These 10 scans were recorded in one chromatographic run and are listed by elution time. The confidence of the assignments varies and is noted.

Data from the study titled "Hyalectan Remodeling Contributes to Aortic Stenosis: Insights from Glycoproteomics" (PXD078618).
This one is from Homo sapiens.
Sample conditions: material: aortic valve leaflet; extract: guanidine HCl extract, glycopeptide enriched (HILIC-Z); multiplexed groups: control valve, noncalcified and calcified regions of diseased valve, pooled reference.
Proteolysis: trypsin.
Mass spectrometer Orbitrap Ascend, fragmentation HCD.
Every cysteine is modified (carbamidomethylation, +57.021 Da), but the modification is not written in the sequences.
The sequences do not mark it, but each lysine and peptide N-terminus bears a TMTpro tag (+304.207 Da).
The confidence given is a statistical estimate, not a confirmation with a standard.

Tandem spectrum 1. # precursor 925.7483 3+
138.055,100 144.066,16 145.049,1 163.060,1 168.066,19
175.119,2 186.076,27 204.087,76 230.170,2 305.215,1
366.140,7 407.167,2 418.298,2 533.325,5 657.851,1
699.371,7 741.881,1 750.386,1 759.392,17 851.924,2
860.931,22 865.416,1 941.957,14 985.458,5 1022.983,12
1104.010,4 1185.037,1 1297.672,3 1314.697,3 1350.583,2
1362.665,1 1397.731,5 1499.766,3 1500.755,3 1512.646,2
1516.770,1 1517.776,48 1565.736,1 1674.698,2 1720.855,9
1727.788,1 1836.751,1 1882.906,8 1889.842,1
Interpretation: LDGSTN[Glycan:HexNAc4Hex4]FTR
Match probability: 90%
Precursor mass error: +1.5 ppm | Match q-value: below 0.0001 | Source protein: Fibroleukin (FGL2, Q14314) | Neutral mass: 2774.223 Da | Order taken from the database: G3-T8
Annotated peaks: y1 = 175.119; b1 = 418.298; b2 = 533.325; oxonium HexNAc fragment = 138.055; oxonium HexNAc fragment = 144.066; oxonium HexNAc-2H2O = 168.066; oxonium HexNAc-H2O = 186.076; oxonium HexNAc = 204.087; oxonium HexHexNAc = 366.140; Y0^2+ = 657.851; Y1^2+ = 759.392; Y2^2+ = 860.931; Y3^2+ = 941.957; Y4^2+ = 1022.983; Y5^2+ = 1104.010; Y0 = 1314.697; Y1 = 1517.776; Y2 = 1720.855; Y3 = 1882.906; intact tag = 305.215

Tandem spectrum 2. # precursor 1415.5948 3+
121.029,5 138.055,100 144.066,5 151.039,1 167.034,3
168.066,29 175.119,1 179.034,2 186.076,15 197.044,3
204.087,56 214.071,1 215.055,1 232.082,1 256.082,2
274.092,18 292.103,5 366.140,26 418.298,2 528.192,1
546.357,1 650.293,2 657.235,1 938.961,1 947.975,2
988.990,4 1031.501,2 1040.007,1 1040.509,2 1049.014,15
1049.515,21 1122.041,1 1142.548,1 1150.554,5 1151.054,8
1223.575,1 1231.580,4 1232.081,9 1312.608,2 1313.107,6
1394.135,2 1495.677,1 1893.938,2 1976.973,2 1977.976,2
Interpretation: LQNNENN[Glycan:HexNAc4Hex5Fuc1NeuAc2]ISCVER
Match probability: 90%
Precursor mass error: -0.3 ppm | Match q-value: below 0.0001 | Neutral mass: 4243.763 Da | Order taken from the database: N3-I8, S9-E12
Annotated peaks: y1 = 175.119; y5 = 650.293; b1 = 418.298; b2 = 546.357; oxonium HexNAc fragment = 138.055; oxonium HexNAc fragment = 144.066; oxonium HexNAc-2H2O = 168.066; oxonium HexNAc-H2O = 186.076; oxonium HexNAc = 204.087; oxonium NeuAc-H2O = 274.092; oxonium NeuAc = 292.103; oxonium HexHexNAc = 366.140; oxonium Hex2HexNAc = 528.192; oxonium HexHexNAcNeuAc = 657.235; Y1^2+ = 1049.014; Y1+Fuc^2+ = 1122.041; Y2^2+ = 1150.554; Y2+Fuc^2+ = 1223.575; Y3^2+ = 1231.580; Y4^2+ = 1312.608; Y0 = 1893.938; Y1^2+ iso1 = 1049.515; Y2^2+ iso1 = 1151.054; Y3^2+ iso1 = 1232.081; Y4^2+ iso1 = 1313.107

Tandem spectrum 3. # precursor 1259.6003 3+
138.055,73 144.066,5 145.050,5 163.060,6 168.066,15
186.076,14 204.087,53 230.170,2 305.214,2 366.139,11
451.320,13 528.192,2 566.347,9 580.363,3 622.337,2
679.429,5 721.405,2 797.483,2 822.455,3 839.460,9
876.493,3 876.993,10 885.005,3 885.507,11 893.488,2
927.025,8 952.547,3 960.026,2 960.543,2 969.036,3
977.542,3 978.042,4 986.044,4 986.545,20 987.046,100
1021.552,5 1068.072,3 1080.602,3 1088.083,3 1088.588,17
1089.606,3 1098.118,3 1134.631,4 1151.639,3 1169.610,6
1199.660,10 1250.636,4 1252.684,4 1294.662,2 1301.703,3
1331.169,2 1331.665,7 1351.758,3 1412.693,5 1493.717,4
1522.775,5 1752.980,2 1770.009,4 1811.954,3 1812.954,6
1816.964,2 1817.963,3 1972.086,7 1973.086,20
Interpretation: LEHLYLNN[Glycan:HexNAc3Hex6]NSIEK
Match probability: 90%
Precursor mass error: -0.1 ppm | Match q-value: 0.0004 | Source protein: Prolargin (PRELP, P51888) | Neutral mass: 3775.779 Da | Order taken from the database: L1-L4, L6-N8, N9-I11
Annotated peaks: y1 = 451.320; y2 = 580.363; b4 = 797.483; b5 = 960.543; b8 = 1301.703; oxonium HexNAc fragment = 138.055; oxonium HexNAc fragment = 144.066; oxonium HexNAc-2H2O = 168.066; oxonium HexNAc-H2O = 186.076; oxonium HexNAc = 204.087; oxonium HexHexNAc = 366.139; oxonium Hex2HexNAc = 528.192; Y0^2+ = 1098.118; Y1^2+ = 1199.660; intact tag = 305.214

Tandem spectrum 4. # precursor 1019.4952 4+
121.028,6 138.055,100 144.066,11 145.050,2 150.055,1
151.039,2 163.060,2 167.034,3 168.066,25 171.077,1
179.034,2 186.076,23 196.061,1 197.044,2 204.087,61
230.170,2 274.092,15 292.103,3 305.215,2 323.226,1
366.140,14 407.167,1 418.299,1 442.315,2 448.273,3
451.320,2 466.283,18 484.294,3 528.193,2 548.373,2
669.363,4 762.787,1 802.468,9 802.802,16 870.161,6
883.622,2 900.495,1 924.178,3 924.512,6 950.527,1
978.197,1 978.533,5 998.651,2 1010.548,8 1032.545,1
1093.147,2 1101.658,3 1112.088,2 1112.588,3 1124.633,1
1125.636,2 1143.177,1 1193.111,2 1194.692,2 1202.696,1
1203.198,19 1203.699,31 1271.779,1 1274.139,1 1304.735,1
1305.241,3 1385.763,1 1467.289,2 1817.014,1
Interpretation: N[Glycan:HexNAc3Hex6NeuAc1]VTAQICIDKK
Match probability: 90%
Precursor mass error: -0.3 ppm | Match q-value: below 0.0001 | Source protein: Collagen alpha-1(VI) chain (COL6A1, P12109) | Neutral mass: 4073.952 Da | Order taken from the database: N1-I6, C7-I8
Annotated peaks: y1 = 451.320; y2 = 883.622; y2^2+ = 442.315; y3 = 998.651; y5 = 1271.779; oxonium HexNAc fragment = 138.055; oxonium HexNAc fragment = 144.066; oxonium HexNAc-2H2O = 168.066; oxonium HexNAc-H2O = 186.076; oxonium HexNAc = 204.087; oxonium NeuAc-H2O = 274.092; oxonium NeuAc = 292.103; oxonium HexHexNAc = 366.140; oxonium Hex2HexNAc = 528.193; Y1^3+ = 802.468; Y2^3+ = 870.161; Y3^3+ = 924.178; Y4^3+ = 978.197; Y0^2+ = 1101.658; Y1^2+ = 1203.198; Y2^2+ = 1304.735; Y3^2+ = 1385.763; intact tag = 305.215; Y1^3+ iso1 = 802.802; Y3^3+ iso1 = 924.512; Y1^2+ iso1 = 1203.699; Y2^2+ iso1 = 1305.241

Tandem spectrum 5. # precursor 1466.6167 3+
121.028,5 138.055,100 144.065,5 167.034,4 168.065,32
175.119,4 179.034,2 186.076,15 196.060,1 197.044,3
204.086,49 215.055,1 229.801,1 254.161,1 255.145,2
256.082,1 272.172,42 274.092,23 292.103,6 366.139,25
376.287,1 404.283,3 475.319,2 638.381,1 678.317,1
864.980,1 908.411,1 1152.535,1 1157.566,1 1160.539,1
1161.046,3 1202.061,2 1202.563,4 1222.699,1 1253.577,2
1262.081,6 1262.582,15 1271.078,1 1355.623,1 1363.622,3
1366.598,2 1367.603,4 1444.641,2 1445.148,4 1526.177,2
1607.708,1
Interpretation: no confident match
Neutral mass: 4396.828 Da

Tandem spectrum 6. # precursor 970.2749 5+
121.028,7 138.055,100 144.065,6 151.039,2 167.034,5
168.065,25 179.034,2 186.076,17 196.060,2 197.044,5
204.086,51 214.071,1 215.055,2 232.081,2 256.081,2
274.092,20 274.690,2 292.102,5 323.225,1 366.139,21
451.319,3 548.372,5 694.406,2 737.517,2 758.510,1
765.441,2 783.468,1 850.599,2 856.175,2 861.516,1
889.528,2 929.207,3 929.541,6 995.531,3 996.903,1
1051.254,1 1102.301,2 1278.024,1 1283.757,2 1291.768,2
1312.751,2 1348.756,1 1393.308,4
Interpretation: KIPAINQTITEANEK with an N-glycan of about 2264 Da, composition not settled, taking the precursor as the M+1 isotope peak
Match probability: 90%
Neutral mass: 4846.338 Da
Annotated peaks: y1 = 451.319; y3 = 694.406; y4 = 765.441; y6 = 995.531; b1 = 737.517; b2 = 850.599; oxonium HexNAc fragment = 138.055; oxonium HexNAc fragment = 144.065; oxonium HexNAc-2H2O = 168.065; oxonium HexNAc-H2O = 186.076; oxonium HexNAc = 204.086; oxonium HexHexNAc = 366.139; Y0^3+ = 861.516; Y1^3+ = 929.207; Y2^3+ = 996.903; Y0^2+ = 1291.768; Y1^2+ = 1393.308; Y1^3+ iso1 = 929.541

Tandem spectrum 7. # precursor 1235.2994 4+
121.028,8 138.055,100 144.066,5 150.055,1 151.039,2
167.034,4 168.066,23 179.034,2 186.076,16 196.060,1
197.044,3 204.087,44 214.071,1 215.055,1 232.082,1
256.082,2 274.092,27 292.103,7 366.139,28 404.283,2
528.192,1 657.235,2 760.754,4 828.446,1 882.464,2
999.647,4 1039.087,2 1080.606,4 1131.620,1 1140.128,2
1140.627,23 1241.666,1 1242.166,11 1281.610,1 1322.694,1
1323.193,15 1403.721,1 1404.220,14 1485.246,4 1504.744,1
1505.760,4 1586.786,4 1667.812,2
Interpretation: no reliable match
Neutral mass: 4937.168 Da

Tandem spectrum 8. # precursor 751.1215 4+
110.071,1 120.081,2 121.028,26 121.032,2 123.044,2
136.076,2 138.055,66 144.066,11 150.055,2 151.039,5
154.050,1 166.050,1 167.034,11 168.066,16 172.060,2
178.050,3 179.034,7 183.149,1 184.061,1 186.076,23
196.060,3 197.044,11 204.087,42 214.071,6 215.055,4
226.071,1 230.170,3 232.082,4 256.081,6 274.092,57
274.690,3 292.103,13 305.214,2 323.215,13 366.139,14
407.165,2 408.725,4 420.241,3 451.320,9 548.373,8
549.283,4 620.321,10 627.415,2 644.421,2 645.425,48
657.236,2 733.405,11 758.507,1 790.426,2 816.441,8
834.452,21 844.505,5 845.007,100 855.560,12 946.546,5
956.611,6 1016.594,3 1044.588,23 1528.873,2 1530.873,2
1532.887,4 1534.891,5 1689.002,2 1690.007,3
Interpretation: DEAIT[Glycan:O-HexNAc2Hex2NeuAc2]PLPPK
Match probability: 90%
Precursor mass error: +0.4 ppm | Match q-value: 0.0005 | Source protein: Mimecan (OGN, P20774) | Neutral mass: 3000.457 Da | Order taken from the database: none
Annotated peaks: y1 = 451.320; y2 = 548.373; y2^2+ = 274.690; y3 = 645.425; y3^2+ = 323.215; y4 = 758.507; y5 = 855.560; y6 = 956.611; b1 = 420.241; b2 = 549.283; b3 = 620.321; b4 = 733.405; b5 = 834.452; b7 = 1044.588; y3-H2O = 627.415; b5-H2O = 816.441; a7 = 1016.594; oxonium HexNAc fragment = 138.055; oxonium HexNAc fragment = 144.066; oxonium HexNAc-2H2O = 168.066; oxonium HexNAc-H2O = 186.076; oxonium HexNAc = 204.087; oxonium NeuAc-H2O = 274.092; oxonium NeuAc = 292.103; oxonium HexHexNAc = 366.139; oxonium HexHexNAcNeuAc = 657.236; Y0^2+ = 845.007; Y1^2+ = 946.546; Y0 = 1689.002; intact tag = 305.214; Y0 iso1 = 1690.007

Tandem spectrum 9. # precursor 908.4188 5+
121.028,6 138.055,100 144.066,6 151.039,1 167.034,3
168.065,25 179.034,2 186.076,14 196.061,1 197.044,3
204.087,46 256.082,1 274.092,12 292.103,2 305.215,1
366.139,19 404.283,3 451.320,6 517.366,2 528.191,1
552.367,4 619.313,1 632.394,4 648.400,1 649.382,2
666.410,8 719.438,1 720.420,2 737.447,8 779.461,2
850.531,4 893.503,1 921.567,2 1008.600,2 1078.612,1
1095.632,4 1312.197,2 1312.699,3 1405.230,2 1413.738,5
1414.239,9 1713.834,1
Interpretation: VIDFN[Glycan:HexNAc4Hex5NeuAc1]CTTSSVSSALANTK as its M+1 isotope
Match probability: 90%
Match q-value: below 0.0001 | Source protein: Histidine-rich glycoprotein (HRG, P04196) | Neutral mass: 4537.058 Da (M+1 peak) | Order taken from the database: C6-V11
Annotated peaks: y1 = 451.320; y2 = 552.367; y3 = 666.410; y4 = 737.447; y5 = 850.531; y6 = 921.567; y7 = 1008.600; y8 = 1095.632; b1 = 404.283; b2 = 517.366; b3 = 632.394; b4 = 779.461; b5 = 893.503; y3-H2O = 648.400; y3-NH3 = 649.382; y4-H2O = 719.438; y4-NH3 = 720.420; y8-NH3 = 1078.612; oxonium HexNAc fragment = 138.055; oxonium HexNAc fragment = 144.066; oxonium HexNAc-2H2O = 168.065; oxonium HexNAc-H2O = 186.076; oxonium HexNAc = 204.087; oxonium NeuAc-H2O = 274.092; oxonium NeuAc = 292.103; oxonium HexHexNAc = 366.139; oxonium Hex2HexNAc = 528.191; Y0^2+ = 1312.197; Y1^2+ = 1413.738; intact tag = 305.215; Y0^2+ iso1 = 1312.699; Y1^2+ iso1 = 1414.239

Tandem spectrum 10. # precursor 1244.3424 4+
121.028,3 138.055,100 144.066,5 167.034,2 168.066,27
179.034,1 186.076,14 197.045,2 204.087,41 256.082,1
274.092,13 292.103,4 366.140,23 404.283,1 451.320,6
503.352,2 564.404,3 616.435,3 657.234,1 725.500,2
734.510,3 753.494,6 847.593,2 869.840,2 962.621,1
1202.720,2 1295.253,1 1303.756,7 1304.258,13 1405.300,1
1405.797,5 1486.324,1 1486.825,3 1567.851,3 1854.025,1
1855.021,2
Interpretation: VVLHPN[Glycan:HexNAc5Hex6NeuAc2]YSQVDIGLIK as its M+1 isotope
Match probability: 90%
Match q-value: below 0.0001 | Source protein: Haptoglobin (HP, P00738) | Neutral mass: 4973.340 Da (M+1 peak) | Order taken from the database: P5-V10, G13-L14
Annotated peaks: y1 = 451.320; y2 = 564.404; y4 = 734.510; y5 = 847.593; y6 = 962.621; b1 = 404.283; b2 = 503.352; b3 = 616.435; b4 = 753.494; a4 = 725.500; oxonium HexNAc fragment = 138.055; oxonium HexNAc fragment = 144.066; oxonium HexNAc-2H2O = 168.066; oxonium HexNAc-H2O = 186.076; oxonium HexNAc = 204.087; oxonium NeuAc-H2O = 274.092; oxonium NeuAc = 292.103; oxonium HexHexNAc = 366.140; oxonium HexHexNAcNeuAc = 657.234; Y1^2+ = 1303.756; Y2^2+ = 1405.300; Y3^2+ = 1486.324; Y1^2+ iso1 = 1304.258; Y2^2+ iso1 = 1405.797; Y3^2+ iso1 = 1486.825